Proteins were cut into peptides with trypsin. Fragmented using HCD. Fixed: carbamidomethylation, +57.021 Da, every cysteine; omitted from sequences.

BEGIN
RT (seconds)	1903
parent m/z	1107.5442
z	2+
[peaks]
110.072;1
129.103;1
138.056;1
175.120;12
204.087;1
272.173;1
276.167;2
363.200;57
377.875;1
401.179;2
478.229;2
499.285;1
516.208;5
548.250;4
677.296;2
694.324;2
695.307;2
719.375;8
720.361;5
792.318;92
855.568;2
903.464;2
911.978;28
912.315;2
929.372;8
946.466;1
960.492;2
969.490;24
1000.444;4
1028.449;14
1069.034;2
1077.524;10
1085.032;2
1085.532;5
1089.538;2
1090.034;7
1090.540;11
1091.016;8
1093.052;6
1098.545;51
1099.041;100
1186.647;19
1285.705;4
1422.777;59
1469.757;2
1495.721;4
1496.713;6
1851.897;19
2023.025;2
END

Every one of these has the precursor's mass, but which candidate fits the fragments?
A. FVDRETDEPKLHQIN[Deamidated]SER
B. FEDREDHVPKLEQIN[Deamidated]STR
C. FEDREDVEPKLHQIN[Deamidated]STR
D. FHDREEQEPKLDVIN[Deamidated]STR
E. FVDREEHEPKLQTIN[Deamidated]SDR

FEDREDHVPKLEQIN[Deamidated]STR, listed as B. Per candidate, the matched b and y ions number 1 for A, 17 for B, 13 for C, 5 for D and 1 for E.

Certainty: confident
Ion assignments: 1099.04: prec-NH3^2, 792.32: b6, 1422.78: y12, 363.20: y3, 1098.55: prec-H2O^2, 911.98: y15^2, 969.49: y16^2, 1186.65: y10, 1851.90: b15, 1028.45: b8, 175.12: y1, 719.38: y6, 929.37: b7, 1496.71: b12 13C, 516.21: internal DRED, 548.25: b4, 1495.72: b12, 1285.71: y11, 677.30: b5, 478.23: y4, 960.49: y16-H2O^2, 401.18: internal EDR, 276.17: y2, 903.46: y15-NH3^2, 110.07: imm(H)